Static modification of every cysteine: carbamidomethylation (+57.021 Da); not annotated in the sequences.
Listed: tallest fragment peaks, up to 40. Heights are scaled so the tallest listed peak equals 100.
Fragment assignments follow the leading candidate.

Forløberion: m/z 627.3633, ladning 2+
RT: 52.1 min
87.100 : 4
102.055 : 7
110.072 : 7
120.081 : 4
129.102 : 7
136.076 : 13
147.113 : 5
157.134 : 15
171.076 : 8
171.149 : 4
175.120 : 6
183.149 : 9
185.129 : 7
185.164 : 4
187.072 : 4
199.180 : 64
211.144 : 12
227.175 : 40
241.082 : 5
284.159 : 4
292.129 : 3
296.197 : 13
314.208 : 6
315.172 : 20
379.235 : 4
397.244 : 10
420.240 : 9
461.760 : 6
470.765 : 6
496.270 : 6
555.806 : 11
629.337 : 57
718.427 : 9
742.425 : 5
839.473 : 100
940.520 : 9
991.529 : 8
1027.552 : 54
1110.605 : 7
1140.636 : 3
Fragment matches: y1 +R 175.120, y7 629.337, y7++ 315.172, y8 +L 742.425, y9 +P 839.473, y9++ 420.240, y10 +T 940.520, y10++ 470.765, y11 +S 1027.552, y12 +L 1140.636, b2 +IL 227.175, b3 +S 314.208, y10-H2O++ 461.760, b3-H2O 296.197, b4-H2O 397.244, a2 199.180, PL-CO internal 183.149, PL internal 211.144, PLPA internal 379.235
Suggested sequence: ILSTPLPAGGTAR
Est. probability: 99%
Competing matches: none found
Modified residues: none
Monoisotopic mass: 1252.7139 Da
Explained intensity: 75%
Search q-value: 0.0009
Precursor neutral mass: 1252.712 Da
Residues whose order the peaks leave open: P7-A12

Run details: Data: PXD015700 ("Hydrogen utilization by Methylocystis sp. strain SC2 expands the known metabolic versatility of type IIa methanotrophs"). Sample organism: Methylocystis hydrogenophila. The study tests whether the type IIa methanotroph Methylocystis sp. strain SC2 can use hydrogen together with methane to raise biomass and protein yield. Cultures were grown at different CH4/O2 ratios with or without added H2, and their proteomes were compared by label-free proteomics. Sample conditions: strain: SC2; material: cells. The peptides come from proteins digested with trypsin. The experiment used Q Exactive as its mass spectrometer.